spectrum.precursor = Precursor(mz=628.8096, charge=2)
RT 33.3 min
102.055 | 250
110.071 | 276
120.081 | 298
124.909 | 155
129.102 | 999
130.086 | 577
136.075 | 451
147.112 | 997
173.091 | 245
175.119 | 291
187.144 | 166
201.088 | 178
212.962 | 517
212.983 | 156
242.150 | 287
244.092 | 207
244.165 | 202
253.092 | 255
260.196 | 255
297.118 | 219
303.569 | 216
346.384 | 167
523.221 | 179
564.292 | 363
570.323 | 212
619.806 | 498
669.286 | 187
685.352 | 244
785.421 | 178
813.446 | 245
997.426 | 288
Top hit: EANEKDFYIK 99%
Elemental formula: C57H85N13O19; Precursor mass error: -3.0 ppm; Cleavages seen: 7 of 9; Protein match: Solute carrier family 22, member 10 (SLC22A10, F1N425); Order taken from the database: N3-E4, F7-Y8
Fragment matches:
129.102: y1-H2O
147.112: y1
130.086: y1-NH3
619.806: parent-H2O^2
136.075: Imm-Y
564.292: y9^2
120.081: Imm-F
997.426: b8
260.196: y2
102.055: a1
813.446: y6
173.091: a2
685.352: y5
297.118: b3-H2O
570.323: y4
244.092: int(NE)
669.286: b6-H2O
201.088: b2

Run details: Source species: Bos taurus. Recorded for this sample: strain: German Holstein; material: kidney cortex and medulla; medium: total mixed ration, 15% crude protein. The protease used was trypsin. For these measurements the instrument was Q Exactive HF.